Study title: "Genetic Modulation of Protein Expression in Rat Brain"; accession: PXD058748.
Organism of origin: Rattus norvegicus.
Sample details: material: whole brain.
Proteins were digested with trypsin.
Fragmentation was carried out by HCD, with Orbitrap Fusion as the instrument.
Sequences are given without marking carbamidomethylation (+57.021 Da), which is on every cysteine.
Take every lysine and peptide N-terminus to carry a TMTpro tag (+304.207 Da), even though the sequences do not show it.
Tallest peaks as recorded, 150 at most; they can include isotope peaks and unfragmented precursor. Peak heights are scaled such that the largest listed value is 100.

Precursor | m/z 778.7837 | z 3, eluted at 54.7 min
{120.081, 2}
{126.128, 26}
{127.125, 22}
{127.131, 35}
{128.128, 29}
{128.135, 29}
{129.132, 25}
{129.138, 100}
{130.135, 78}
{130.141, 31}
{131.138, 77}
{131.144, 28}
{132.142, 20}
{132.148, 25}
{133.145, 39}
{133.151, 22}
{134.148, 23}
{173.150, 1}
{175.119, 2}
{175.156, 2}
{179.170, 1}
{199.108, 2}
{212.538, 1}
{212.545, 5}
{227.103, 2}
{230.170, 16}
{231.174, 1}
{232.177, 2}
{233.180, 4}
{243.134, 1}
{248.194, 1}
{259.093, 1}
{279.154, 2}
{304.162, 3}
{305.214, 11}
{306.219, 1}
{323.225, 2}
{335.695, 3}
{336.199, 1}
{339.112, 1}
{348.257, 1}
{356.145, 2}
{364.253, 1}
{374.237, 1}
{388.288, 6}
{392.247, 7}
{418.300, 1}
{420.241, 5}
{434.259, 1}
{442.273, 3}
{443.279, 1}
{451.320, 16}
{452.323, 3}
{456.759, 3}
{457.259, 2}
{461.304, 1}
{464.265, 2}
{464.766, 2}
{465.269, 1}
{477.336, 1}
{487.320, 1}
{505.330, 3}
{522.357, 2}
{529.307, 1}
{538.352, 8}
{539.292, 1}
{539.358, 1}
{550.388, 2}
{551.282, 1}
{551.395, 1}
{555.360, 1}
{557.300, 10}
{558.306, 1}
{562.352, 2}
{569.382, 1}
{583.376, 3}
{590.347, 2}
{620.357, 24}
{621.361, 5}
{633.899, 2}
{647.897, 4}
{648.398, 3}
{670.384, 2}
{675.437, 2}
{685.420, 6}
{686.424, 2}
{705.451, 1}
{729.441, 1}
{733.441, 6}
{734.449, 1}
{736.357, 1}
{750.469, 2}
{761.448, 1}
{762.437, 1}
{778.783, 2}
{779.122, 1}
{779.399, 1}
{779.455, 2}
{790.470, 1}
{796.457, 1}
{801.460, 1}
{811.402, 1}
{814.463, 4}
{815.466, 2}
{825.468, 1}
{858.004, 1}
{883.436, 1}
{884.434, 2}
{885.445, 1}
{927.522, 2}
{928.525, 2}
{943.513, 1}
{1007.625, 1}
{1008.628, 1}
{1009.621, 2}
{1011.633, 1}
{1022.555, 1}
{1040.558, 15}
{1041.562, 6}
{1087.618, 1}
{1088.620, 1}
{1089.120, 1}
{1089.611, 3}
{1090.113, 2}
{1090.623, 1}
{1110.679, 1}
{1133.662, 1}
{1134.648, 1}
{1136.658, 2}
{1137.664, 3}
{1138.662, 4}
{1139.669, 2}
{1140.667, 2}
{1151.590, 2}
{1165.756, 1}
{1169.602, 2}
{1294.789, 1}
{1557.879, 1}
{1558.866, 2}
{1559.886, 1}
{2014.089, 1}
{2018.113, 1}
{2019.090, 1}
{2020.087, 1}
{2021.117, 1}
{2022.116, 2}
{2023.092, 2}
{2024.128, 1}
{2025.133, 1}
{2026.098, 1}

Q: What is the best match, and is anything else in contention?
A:
- SLDIKEPEEFSK (99%)

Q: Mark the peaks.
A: 451.320 y1 | 538.352 y2 | 685.420 y3 | 814.463 y4 | 943.513 y5 | 1040.558 y6 | 1169.602 y7 | 801.460 y8 2+ | 858.004 y9 2+ | 392.247 b1 | 505.330 b2 | 620.357 b3 | 733.441 b4 | 583.376 b5 2+ | 1294.789 b6 | 647.897 b6 2+ | 825.468 b9 2+ | 796.457 y4-H2O | 1022.555 y6-H2O | 1151.590 y7-H2O | 487.320 b2-H2O | 364.253 a1 | 477.336 a2 | 705.451 a4 | 778.783 precursor 3+ | 356.145 internal-EPE | 675.437 internal-IKE | 120.081 Imm-F | 305.214 whole tag | 126.128 tag reporter | 127.125 tag reporter | 127.131 tag reporter | 128.128 tag reporter | 128.135 tag reporter | 129.132 tag reporter | 129.138 tag reporter | 130.135 tag reporter | 130.141 tag reporter | 131.138 tag reporter | 131.144 tag reporter | 132.142 tag reporter | 132.148 tag reporter | 133.145 tag reporter | 133.151 tag reporter | 134.148 tag reporter | 306.219 whole tag iso1 | 452.323 y1 iso1 | 539.358 y2 iso1 | 621.361 b3 iso1 | 648.398 b6 2+ iso1 | 686.424 y3 iso1 | 734.449 b4 iso1 | 779.122 precursor 3+ iso1 | 779.455 precursor 3+ iso2 | 815.466 y4 iso1 | 1041.562 y6 iso1

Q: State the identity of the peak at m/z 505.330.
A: The m/z 505.330 peak is b2, meaning the first 2 residues (SL), charge 1+.